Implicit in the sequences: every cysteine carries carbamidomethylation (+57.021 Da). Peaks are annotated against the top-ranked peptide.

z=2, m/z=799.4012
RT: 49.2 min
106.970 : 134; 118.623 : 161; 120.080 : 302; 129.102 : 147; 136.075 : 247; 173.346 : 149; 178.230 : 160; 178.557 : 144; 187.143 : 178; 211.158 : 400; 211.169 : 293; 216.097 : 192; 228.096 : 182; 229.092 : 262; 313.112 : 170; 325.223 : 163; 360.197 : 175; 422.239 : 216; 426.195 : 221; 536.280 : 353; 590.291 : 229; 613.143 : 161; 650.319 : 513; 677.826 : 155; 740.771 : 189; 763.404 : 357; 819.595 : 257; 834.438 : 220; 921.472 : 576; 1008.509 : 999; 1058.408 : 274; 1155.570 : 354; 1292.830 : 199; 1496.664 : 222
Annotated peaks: 422.239 = y3 +FQK, 536.280 = y4 +N, 650.319 = y5 +N, 763.404 = y6 +L, 834.438 = y7 +A, 921.472 = y8 +S, 1008.509 = y9 +S, 1155.570 = y10 +F, 590.291 = b5, 129.102 = y1-H2O, 426.195 = b4-NH3, 187.143 = a2, 216.097 = int(TN), 229.092 = int(NN), 120.080 = imm F
Call: LTNNFSSALNNFQK [99%]
PTMs: none | Mass error: -1.1 ppm | Share of listed intensity explained: 57% | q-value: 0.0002 | From protein: Syntaxin-7 (LOC116294718, A0A6P8HSN2) | Order taken from the database: L1-N4, F12-K14

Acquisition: Taxonomy: Actinia fragacea. Sample conditions: extract: SDT buffer protein extract, trypsin digest. Proteolytic enzyme: trypsin. Note that the instrument was Q Exactive HF.